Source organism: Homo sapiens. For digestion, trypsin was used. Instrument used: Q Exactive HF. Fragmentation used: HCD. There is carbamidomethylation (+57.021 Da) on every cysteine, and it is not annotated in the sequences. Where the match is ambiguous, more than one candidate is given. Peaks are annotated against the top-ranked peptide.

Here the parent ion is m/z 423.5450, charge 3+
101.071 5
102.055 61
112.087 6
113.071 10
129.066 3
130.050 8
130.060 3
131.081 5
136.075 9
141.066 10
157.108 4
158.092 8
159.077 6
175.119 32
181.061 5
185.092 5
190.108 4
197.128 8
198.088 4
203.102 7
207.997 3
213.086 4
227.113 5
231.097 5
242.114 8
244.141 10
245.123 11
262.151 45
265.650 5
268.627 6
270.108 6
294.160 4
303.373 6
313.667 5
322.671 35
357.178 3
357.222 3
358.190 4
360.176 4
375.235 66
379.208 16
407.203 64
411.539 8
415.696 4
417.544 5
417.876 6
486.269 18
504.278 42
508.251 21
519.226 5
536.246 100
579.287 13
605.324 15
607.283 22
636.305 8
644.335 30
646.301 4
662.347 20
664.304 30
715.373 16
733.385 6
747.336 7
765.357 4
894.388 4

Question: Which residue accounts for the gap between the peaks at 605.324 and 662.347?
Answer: Observed difference: 57.023. Matching residue: glycine (G). Residue mass: 57.021.

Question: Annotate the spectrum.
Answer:
internal AG-CO: 101.071
immonium E: 102.055
immonium R-NH3: 112.087
internal AG: 129.066
internal GT-CO: 131.081
immonium Y: 136.075
internal GT-H2O: 141.066
y1-H2O: 157.108
y1-NH3: 158.092
internal GT: 159.077
y1: 175.119
internal TE-CO: 203.102
internal TE-H2O: 213.086
b2-NH3: 227.113
internal TE: 231.097
b2: 244.141
y2-NH3: 245.123
y2: 262.151
b4(2+): 268.627
y5-H2O(2+): 294.160
y6-H2O(2+): 322.671
y3-H2O: 357.222
y7-H2O(2+): 358.190
y3: 375.235
a3: 379.208
b3: 407.203
precursor-H2O(3+): 417.544
precursor-H2O(3+) isotope: 417.876
y4-H2O: 486.269
y4: 504.278
a4: 508.251
b4: 536.246
a5: 579.287
y5: 605.324
b5: 607.283
y6-H2O: 644.335
y6: 662.347
b6: 664.304
y7-H2O: 715.373
y7: 733.385
b7-H2O: 747.336
b7: 765.357
b8: 894.388

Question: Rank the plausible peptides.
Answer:
* RSYEAGTEISR (99%)